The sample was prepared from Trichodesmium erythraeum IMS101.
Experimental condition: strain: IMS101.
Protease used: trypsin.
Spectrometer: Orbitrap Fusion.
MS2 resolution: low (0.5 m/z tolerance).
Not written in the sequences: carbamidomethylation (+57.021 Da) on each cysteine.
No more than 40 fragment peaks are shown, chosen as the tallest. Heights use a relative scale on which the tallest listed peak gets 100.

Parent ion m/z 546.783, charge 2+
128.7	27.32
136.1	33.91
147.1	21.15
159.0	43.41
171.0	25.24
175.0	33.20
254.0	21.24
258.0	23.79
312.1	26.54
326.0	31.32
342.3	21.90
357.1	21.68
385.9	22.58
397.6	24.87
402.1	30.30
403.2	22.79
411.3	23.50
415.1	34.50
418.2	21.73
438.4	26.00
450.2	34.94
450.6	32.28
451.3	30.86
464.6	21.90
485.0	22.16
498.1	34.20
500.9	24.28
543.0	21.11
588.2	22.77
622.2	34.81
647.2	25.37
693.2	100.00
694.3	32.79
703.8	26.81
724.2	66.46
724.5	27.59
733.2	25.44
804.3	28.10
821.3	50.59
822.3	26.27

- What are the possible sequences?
  - GTLQAFYHR: 99%

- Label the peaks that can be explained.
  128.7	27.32 n/a
136.1	33.91 Imm-Y
147.1	21.15 n/a
159.0	43.41 b2
171.0	25.24 n/a
175.0	33.20 y1
254.0	21.24 b3-18
258.0	23.79 n/a
312.1	26.54 y2
326.0	31.32 n/a
342.3	21.90 n/a
357.1	21.68 n/a
385.9	22.58 n/a
397.6	24.87 n/a
402.1	30.30 n/a
403.2	22.79 n/a
411.3	23.50 y6^2+
415.1	34.50 n/a
418.2	21.73 n/a
438.4	26.00 n/a
450.2	34.94 n/a
450.6	32.28 n/a
451.3	30.86 n/a
464.6	21.90 n/a
485.0	22.16 n/a
498.1	34.20 n/a
500.9	24.28 n/a
543.0	21.11 n/a
588.2	22.77 n/a
622.2	34.81 y4
647.2	25.37 n/a
693.2	100.00 y5
694.3	32.79 y5 13C
703.8	26.81 n/a
724.2	66.46 n/a
724.5	27.59 n/a
733.2	25.44 n/a
804.3	28.10 y6-17
821.3	50.59 y6
822.3	26.27 y6 13C

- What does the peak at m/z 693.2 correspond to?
  The peak at m/z 693.2 belongs to y5, i.e. the last 5 residues (AFYHR), charge 1+.

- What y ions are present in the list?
  y1, y2, y4, y5 and y6.

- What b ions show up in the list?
  b2.